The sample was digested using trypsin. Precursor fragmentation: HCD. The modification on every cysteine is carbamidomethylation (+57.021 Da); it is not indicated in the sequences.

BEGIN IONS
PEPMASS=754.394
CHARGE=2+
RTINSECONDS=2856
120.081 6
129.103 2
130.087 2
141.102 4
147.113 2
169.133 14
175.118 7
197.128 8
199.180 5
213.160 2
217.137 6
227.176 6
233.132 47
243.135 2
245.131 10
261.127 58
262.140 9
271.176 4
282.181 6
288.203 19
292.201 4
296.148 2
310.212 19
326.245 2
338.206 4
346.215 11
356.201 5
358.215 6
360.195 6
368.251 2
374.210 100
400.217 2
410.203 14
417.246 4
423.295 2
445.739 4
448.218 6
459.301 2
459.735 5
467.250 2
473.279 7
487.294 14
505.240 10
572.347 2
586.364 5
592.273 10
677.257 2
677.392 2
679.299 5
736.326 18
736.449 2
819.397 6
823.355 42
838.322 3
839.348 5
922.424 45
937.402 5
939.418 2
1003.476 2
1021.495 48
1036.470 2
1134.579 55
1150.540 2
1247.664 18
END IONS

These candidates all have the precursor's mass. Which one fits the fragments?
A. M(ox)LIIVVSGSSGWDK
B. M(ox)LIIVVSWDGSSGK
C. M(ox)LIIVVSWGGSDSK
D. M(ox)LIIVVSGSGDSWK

Pick A, M(ox)LIIVVSGSSGWDK. Count of matched b and y ions: 16 for A, 11 for B, 11 for C and 13 for D.

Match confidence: confident
Matched peaks: 374.210 = b3, 261.127 = b2, 1134.579 = y11, 1021.495 = y10, 233.132 = a2, 922.424 = y9, 823.355 = y8, 310.212 = b3-CH4SO, 736.326 = y7, 1247.664 = y12, 487.294 = b4, 346.215 = a3, 505.240 = y4, 592.273 = y5, 262.140 = y2, 197.128 = b2-CH4SO, 448.218 = y3, 227.176 = int LI, 356.201 = b3-H2O, 586.364 = b5, 679.299 = y6, 199.180 = int LI-CO, 326.245 = int IIV, 129.103 = y1-H2O, 130.087 = y1-NH3, 1003.476 = y10-H2O, 213.160 = int IV, 459.301 = a4, 423.295 = b4-CH4SO, 147.113 = y1